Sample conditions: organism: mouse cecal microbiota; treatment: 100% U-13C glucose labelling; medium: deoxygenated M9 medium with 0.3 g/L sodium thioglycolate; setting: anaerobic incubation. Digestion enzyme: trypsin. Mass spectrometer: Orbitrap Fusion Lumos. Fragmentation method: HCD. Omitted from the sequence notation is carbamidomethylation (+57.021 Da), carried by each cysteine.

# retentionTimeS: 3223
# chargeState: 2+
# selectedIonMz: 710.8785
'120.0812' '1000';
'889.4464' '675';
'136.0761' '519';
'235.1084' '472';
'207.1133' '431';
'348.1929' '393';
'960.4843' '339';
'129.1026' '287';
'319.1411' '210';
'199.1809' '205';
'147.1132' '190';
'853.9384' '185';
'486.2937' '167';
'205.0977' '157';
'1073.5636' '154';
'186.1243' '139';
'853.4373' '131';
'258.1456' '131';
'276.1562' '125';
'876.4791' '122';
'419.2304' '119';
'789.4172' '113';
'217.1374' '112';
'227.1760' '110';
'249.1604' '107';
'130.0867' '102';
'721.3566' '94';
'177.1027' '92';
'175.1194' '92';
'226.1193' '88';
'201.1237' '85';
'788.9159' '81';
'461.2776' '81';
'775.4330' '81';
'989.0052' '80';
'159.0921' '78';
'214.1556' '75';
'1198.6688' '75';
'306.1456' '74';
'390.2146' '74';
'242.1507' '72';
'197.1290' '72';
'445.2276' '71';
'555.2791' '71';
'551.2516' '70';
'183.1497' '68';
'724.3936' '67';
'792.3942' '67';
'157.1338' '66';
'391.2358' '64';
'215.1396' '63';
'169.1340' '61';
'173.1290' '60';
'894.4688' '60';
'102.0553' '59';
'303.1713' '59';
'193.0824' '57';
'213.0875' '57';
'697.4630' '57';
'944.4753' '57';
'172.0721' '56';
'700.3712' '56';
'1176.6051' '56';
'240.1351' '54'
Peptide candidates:
  AYILAPAGLTDGMK - firm
Mods: none
Error: -0.5 ppm
Intensity explained: 45%
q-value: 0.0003
Assigned peaks: 129.10 [y(1)-H2O], 130.09 [y(1)-NH3], 136.08 [immonium Y], 147.11 [y(1)], 207.11 [a(2)], 226.12 [int PAG], 235.11 [b(2)], 240.14 [int APA], 242.15 [int AGL], 348.19 [b(3)], 445.23 [y(9)++], 461.28 [b(4)], 551.25 [y(5)], 555.28 [int PAGLTD], 721.36 [y(7)], 792.39 [y(8)], 889.45 [y(9)], 960.48 [y(10)], 1073.56 [y(11)]